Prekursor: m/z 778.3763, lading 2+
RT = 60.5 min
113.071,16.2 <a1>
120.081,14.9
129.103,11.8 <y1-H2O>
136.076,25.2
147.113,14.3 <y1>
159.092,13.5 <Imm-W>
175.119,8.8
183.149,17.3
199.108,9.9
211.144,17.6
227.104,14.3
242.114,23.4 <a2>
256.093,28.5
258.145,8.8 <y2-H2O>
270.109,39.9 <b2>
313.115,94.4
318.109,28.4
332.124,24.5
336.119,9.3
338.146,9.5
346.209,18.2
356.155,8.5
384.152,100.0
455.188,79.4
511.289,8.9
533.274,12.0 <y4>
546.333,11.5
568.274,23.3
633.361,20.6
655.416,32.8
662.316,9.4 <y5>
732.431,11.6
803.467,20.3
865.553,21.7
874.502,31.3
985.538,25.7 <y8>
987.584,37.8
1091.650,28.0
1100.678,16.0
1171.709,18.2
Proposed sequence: [+26.0157]-NEWDPIIEWAEK [0.35]
Measured neutral mass: 1554.738 Da

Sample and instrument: The biological source of the sample is Homo sapiens. Sample details: strain: HEK293T; material: cells; treatment: bait: NME4. Peptides were generated by digestion with trypsin. Fragmentation by HCD; spectra measured on Q Exactive HF.